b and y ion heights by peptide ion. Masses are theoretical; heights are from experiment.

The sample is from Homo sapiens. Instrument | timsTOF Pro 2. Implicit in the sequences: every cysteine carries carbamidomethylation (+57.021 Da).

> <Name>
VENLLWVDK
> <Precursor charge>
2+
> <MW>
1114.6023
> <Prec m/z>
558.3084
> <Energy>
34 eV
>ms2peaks
mz=229.1183; I=76; annotation=b2
mz=262.1397; I=39; annotation=y2
mz=343.1612; I=100; annotation=b3
mz=361.2082; I=53; annotation=y3
mz=456.2453; I=37; annotation=b4
mz=547.2875; I=50; annotation=y4
mz=660.3715; I=7; annotation=y5
mz=755.4086; I=25; annotation=b6
mz=773.4556; I=41; annotation=y6
mz=854.4771; I=27; annotation=b7
mz=887.4985; I=50; annotation=y7
mz=1016.5411; I=29; annotation=y8

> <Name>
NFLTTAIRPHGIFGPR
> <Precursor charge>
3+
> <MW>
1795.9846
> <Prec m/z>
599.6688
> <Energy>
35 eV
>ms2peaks
mz=262.1186; I=39; annotation=b2
mz=329.1932; I=17; annotation=y3
mz=375.2027; I=29; annotation=b3
mz=476.2504; I=19; annotation=b4
mz=518.7936; I=30; annotation=y9 2+
mz=575.3356; I=29; annotation=y10 2+
mz=576.3196; I=35; annotation=b10 2+
mz=610.8542; I=41; annotation=y11 2+
mz=646.3671; I=19; annotation=y6
mz=661.3724; I=31; annotation=b12 2+
mz=661.3781; I=52; annotation=y12 2+
mz=711.9019; I=100; annotation=y13 2+
mz=768.4439; I=58; annotation=y14 2+
mz=783.4260; I=18; annotation=y7
mz=841.9781; I=38; annotation=y15 2+
mz=880.4788; I=22; annotation=y8
mz=1220.7010; I=21; annotation=y11

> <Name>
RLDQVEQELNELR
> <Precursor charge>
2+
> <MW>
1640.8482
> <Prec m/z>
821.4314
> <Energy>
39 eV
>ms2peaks
mz=385.2194; I=100; annotation=b3
mz=531.2885; I=100; annotation=y4
mz=644.3726; I=73; annotation=y5
mz=741.3890; I=61; annotation=b6
mz=1129.5848; I=100; annotation=y9
mz=1354.6598; I=94; annotation=b11

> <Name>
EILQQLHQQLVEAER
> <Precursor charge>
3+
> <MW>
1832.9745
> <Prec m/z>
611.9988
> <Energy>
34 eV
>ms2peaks
mz=375.1987; I=100; annotation=y3
mz=504.2412; I=82; annotation=y4
mz=555.2885; I=84; annotation=y9 2+
mz=603.3097; I=53; annotation=y5
mz=611.8306; I=91; annotation=y10 2+
mz=675.8599; I=67; annotation=y11 2+
mz=716.3937; I=89; annotation=y6
mz=739.8892; I=87; annotation=y12 2+
mz=796.4312; I=96; annotation=y13 2+
mz=844.4523; I=59; annotation=y7
mz=972.5109; I=46; annotation=y8
mz=1222.6538; I=61; annotation=y10
mz=1350.7124; I=28; annotation=y11

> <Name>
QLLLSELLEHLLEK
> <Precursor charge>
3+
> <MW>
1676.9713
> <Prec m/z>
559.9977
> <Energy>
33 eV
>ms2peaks
mz=355.2340; I=53; annotation=b3
mz=389.2395; I=37; annotation=y3
mz=497.8002; I=54; annotation=y8 2+
mz=562.3215; I=92; annotation=y9 2+
mz=639.3824; I=16; annotation=y5
mz=662.3796; I=65; annotation=y11 2+
mz=718.9216; I=100; annotation=y12 2+
mz=768.4250; I=70; annotation=y6
mz=881.5091; I=52; annotation=y7
mz=994.5931; I=32; annotation=y8
mz=1123.6357; I=18; annotation=y9
mz=1210.6677; I=18; annotation=y10
mz=1323.7518; I=9; annotation=y11

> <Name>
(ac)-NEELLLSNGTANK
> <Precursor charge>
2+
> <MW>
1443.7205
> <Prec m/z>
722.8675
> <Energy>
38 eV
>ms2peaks
mz=286.1034; I=100; annotation=b2
mz=415.1460; I=99; annotation=b3
mz=528.2300; I=29; annotation=b4
mz=917.5051; I=92; annotation=y9
mz=1030.5891; I=69; annotation=y10
mz=1159.6317; I=23; annotation=y11

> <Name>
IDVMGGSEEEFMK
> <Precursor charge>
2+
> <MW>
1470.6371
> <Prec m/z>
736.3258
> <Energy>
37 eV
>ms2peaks
mz=229.1183; I=85; annotation=b2
mz=328.1867; I=88; annotation=b3
mz=425.2217; I=16; annotation=y3
mz=554.2643; I=52; annotation=y4
mz=683.3069; I=51; annotation=y5
mz=812.3495; I=56; annotation=y6
mz=899.3815; I=26; annotation=y7
mz=956.4030; I=18; annotation=y8
mz=1013.4244; I=100; annotation=y9
mz=1144.4650; I=59; annotation=y10
mz=1243.5333; I=7; annotation=y11
mz=1358.5603; I=17; annotation=y12

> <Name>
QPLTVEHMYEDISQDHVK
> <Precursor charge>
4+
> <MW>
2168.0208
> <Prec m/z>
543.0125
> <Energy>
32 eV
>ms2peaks
mz=383.2401; I=86; annotation=y3
mz=440.2504; I=73; annotation=b4
mz=498.2671; I=51; annotation=y4
mz=539.3188; I=47; annotation=b5
mz=626.3256; I=60; annotation=y5
mz=668.3614; I=46; annotation=b6
mz=713.3577; I=8; annotation=y6
mz=815.8619; I=100; annotation=y13 2+
mz=1070.5112; I=30; annotation=y9

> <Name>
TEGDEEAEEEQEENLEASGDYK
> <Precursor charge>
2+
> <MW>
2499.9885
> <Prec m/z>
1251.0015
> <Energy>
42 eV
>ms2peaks
mz=569.2566; I=48; annotation=y5
mz=640.2937; I=89; annotation=y6
mz=661.2311; I=81; annotation=b6
mz=732.2682; I=88; annotation=b7
mz=769.3363; I=100; annotation=y7
mz=861.3109; I=87; annotation=b8
mz=1125.5059; I=41; annotation=y10

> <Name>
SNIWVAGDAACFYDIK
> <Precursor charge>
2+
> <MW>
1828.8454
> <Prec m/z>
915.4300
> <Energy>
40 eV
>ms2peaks
mz=260.1969; I=54; annotation=y2
mz=315.1663; I=86; annotation=b3
mz=375.2238; I=15; annotation=y3
mz=501.2456; I=100; annotation=b4
mz=538.2872; I=29; annotation=y4
mz=600.3140; I=56; annotation=b5
mz=671.3511; I=28; annotation=b6
mz=685.3555; I=6; annotation=y5
mz=728.3726; I=31; annotation=b7
mz=843.3995; I=14; annotation=b8
mz=845.3862; I=35; annotation=y6
mz=914.4366; I=23; annotation=b9
mz=916.4233; I=34; annotation=y7
mz=987.4604; I=32; annotation=y8
mz=1102.4874; I=52; annotation=y9
mz=1159.5088; I=66; annotation=y10
mz=1230.5459; I=25; annotation=y11
mz=1292.5729; I=6; annotation=b12
mz=1329.6144; I=36; annotation=y12
mz=1515.6937; I=50; annotation=y13